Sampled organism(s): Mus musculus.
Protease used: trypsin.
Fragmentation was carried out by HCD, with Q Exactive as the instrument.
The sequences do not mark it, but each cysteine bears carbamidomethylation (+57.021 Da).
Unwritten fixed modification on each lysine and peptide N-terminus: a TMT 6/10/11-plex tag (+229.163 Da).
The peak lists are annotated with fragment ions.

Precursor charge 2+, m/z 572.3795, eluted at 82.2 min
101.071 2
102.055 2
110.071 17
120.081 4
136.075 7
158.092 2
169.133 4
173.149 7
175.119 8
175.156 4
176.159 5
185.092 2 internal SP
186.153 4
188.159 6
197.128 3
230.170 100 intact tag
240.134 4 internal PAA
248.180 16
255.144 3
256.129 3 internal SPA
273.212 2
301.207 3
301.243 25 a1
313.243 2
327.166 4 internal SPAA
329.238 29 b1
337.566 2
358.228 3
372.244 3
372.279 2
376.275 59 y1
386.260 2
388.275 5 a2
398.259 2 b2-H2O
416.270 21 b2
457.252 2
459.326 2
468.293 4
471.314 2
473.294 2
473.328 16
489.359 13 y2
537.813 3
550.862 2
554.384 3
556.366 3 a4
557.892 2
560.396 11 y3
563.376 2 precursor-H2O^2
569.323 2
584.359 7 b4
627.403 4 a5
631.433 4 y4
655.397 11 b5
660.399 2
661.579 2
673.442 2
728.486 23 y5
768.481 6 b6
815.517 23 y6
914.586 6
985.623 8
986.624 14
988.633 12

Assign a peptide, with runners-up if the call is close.
VSPAALK [0.99]

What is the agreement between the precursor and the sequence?
The calculated m/z equals 572.3787; accordingly, the error equals +1.4 ppm.

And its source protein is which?
Pyrroline-5-carboxylate reductase 2 (Pycr2, Q922Q4), residues 277 to 283.